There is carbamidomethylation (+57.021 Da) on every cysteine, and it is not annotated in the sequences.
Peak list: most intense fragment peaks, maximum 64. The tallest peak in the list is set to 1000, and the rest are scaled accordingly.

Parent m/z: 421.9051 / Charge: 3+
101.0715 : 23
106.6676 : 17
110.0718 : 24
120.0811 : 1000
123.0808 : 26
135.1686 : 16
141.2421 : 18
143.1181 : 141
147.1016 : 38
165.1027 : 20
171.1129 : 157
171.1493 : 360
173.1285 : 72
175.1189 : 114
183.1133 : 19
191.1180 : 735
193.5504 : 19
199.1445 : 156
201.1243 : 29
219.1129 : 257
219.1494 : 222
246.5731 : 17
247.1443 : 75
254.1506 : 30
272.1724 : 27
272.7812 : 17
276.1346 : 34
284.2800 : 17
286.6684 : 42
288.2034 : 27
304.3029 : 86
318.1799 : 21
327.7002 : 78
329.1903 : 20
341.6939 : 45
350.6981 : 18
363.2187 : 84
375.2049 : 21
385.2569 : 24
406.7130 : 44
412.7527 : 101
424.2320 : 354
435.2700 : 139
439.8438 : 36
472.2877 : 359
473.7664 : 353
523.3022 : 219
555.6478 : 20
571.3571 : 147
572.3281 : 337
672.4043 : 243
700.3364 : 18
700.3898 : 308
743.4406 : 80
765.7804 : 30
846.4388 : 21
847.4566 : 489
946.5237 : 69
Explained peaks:
175.1189: y1 +R
288.2034: y2 +I
435.2700: y3 +F
572.3281: y4 +H
286.6684: y4^2+
700.3898: y5 +Q
350.6981: y5^2+
847.4566: y6 +F
424.2320: y6^2+
946.5237: y7 +V
473.7664: y7^2+
523.3022: y8^2+ +V
219.1129: b2 +AF
318.1799: b3 +V
191.1180: a2
171.1493: internal VV-CO
199.1445: internal VV
219.1494: internal FV-CO
247.1443: internal FV
276.1346: internal FQ
375.2049: internal VFQ
101.0715: immonium Q
110.0718: immonium H
120.0811: immonium F
Peptide: AFVVFQHFIR - 0.99
PTMs: none; Chemical formula: C63H90N16O12; Monoisotopic mass: 1262.6924 Da; Species: Homo sapiens

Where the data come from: Biological source: Homo sapiens. Experimental condition: strain: U2OS; material: cells; method: Q Exactive HF; fraction: F6. The enzyme used for digestion was trypsin. Frag. method: HCD.